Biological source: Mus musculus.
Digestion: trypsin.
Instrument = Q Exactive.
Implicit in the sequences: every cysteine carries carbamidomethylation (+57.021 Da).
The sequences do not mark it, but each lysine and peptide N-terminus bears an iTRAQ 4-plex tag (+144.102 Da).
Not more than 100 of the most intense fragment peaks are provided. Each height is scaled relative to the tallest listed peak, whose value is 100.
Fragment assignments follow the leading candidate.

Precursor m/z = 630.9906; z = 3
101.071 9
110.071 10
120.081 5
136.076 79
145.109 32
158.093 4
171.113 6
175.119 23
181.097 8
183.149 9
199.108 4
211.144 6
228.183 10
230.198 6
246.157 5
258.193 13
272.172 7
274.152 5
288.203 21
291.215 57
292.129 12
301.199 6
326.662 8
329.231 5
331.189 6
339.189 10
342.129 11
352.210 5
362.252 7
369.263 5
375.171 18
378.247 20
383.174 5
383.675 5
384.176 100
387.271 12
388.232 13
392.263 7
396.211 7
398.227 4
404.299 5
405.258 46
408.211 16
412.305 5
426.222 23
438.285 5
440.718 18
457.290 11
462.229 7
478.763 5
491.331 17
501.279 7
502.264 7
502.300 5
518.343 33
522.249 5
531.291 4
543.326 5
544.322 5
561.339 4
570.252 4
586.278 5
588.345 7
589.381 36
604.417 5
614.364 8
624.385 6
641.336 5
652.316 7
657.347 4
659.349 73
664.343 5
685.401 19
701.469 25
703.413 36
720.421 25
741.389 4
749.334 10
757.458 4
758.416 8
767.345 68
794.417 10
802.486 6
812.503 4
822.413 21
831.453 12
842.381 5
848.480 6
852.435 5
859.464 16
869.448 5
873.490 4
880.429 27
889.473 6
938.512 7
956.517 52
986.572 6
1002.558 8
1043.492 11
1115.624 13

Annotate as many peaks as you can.
291.22 y1 | 405.26 y2 | 518.34 y3 | 589.38 y4 | 720.42 y5 | 848.48 y6 | 339.19 b2 | 426.22 b3 | 652.32 b5 | 326.66 b5 2+ | 767.35 b6 | 384.18 b6 2+ | 880.43 b7 | 440.72 b7 2+ | 1043.49 b8 | 522.25 b8 2+ | 586.28 b9 2+ | 388.23 y2-NH3 | 831.45 y6-NH3 | 408.21 b3-H2O | 749.33 b6-H2O | 375.17 b6-H2O 2+ | 398.23 a3 | 852.44 a7 | 292.13 internal YQ | 342.13 internal PED | 101.07 immonium Q | 110.07 immonium H | 136.08 immonium Y | 145.11 intact tag

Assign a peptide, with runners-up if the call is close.
GHSPEDIYQMALNK, 99%